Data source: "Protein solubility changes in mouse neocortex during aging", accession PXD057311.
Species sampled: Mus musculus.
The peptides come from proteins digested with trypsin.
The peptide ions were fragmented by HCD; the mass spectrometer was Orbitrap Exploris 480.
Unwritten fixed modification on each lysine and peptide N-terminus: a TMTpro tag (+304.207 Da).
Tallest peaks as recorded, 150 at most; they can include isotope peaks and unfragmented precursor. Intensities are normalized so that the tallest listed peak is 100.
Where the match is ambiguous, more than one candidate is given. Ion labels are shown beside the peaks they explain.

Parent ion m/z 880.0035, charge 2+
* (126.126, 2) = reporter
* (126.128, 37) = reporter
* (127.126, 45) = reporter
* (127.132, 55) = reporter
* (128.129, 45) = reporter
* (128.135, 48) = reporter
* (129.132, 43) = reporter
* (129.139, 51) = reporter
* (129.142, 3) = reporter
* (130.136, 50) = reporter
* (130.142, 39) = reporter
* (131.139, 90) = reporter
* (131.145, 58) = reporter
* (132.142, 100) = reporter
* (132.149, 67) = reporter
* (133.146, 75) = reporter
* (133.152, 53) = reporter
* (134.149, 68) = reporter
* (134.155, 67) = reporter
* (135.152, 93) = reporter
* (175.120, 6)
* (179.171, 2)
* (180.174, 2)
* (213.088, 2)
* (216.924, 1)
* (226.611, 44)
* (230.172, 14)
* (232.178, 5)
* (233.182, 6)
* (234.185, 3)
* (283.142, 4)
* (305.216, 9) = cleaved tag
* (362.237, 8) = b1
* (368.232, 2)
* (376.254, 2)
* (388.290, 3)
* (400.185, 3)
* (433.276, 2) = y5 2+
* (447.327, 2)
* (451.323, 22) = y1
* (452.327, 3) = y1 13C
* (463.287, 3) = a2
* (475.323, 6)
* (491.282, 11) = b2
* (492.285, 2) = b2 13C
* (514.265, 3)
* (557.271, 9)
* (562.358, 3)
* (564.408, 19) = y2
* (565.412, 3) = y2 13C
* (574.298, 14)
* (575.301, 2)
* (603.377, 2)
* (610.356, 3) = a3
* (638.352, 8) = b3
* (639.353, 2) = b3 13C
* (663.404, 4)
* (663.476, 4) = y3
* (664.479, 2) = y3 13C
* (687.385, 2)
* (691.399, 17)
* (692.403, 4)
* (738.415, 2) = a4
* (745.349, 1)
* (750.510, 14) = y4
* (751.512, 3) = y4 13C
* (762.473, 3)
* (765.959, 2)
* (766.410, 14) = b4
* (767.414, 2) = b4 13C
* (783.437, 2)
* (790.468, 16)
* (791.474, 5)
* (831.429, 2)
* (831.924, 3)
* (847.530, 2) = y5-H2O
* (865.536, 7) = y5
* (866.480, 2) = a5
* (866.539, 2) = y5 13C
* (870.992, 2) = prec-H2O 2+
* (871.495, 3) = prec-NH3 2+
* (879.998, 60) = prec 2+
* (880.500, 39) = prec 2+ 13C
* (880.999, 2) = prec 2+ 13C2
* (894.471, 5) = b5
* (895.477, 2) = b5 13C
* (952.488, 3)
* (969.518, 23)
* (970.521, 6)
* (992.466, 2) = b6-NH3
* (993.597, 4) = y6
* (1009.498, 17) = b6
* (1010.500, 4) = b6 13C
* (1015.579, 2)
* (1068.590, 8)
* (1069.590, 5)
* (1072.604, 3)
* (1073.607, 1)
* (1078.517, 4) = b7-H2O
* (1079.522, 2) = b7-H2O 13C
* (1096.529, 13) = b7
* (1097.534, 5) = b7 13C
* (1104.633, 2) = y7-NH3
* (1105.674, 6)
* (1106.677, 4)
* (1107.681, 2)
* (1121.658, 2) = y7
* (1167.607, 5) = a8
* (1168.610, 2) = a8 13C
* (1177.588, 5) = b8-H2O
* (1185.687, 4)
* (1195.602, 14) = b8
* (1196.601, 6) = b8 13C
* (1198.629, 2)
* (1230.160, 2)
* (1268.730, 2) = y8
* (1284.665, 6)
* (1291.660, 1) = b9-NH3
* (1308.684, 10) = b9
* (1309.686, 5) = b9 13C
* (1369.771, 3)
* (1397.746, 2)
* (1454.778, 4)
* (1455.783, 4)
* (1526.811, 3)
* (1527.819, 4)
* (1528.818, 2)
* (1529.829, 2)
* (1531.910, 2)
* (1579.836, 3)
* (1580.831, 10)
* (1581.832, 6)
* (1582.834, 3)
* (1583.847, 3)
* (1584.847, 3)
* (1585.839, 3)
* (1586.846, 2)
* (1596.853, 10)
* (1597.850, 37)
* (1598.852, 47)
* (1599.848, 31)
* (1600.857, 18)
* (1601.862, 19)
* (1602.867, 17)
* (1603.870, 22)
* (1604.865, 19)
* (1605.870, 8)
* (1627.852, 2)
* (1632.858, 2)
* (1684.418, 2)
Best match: GEFQQDSVLK (prob. 99%)
Chemical formula: C66[13C]14H129N15[15N]4O24 | Calculated mass: 1757.9809 Da | Error: +6.6 ppm | Share of listed intensity explained: 72% | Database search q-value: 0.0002 | Organism: Mus musculus | Order not shown by the fragments: none